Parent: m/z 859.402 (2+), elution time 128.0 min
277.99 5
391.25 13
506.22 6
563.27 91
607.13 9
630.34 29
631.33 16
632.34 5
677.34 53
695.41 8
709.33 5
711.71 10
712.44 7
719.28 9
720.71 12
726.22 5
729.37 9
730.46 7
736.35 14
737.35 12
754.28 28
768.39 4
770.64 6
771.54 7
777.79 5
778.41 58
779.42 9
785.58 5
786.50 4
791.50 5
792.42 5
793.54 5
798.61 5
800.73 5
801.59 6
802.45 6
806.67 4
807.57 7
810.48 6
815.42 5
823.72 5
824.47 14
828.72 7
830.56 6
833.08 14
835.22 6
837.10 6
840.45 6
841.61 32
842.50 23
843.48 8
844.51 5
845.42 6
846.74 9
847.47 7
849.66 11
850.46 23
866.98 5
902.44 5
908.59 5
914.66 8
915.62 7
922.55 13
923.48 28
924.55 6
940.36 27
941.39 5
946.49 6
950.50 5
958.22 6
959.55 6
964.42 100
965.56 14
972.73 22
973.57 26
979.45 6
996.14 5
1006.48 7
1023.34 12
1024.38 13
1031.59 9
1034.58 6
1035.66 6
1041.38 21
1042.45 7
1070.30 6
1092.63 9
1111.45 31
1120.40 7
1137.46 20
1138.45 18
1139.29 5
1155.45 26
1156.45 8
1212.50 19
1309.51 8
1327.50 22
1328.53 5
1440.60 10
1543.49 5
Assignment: NYLDTFWTNPQYR
Posterior probability: 0.99
PTMs: none | Elemental formula: C80H108N20O23 | Calculated monoisotopic mass: 1716.7896 Da | Bond coverage: 9 of 12 | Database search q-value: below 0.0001 | Measured neutral mass: 1716.789 Da
Matched peaks:
277.99 b2
391.25 b3
506.22 b4
563.27 y4
607.13 b5
677.34 y5
720.71 y11 2+
736.35 b6-H2O
754.28 b6
778.41 y6
779.42 y6 M+1
850.46 precursor-H2O 2+
940.36 b7
941.39 b7 M+1
946.49 y7-H2O
964.42 y7
965.56 y7 M+1
1023.34 b8-H2O
1024.38 b8-NH3
1041.38 b8
1042.45 b8 M+1
1111.45 y8
1137.46 b9-H2O
1155.45 b9
1156.45 b9 M+1
1212.50 y9
1309.51 y10-H2O
1327.50 y10
1328.53 y10 M+1
1440.60 y11
1543.49 b12

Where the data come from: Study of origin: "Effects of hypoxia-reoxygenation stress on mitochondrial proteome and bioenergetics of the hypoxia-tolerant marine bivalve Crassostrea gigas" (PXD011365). Taxonomy: Magallana gigas. The sample: material: gill mitochondria; extract: phosphoprotein-enriched mitochondrial proteins. Enzyme used for proteolysis: trypsin. Fragment ions were generated by CID. Fragment masses are of low resolution, good to about 0.5 m/z.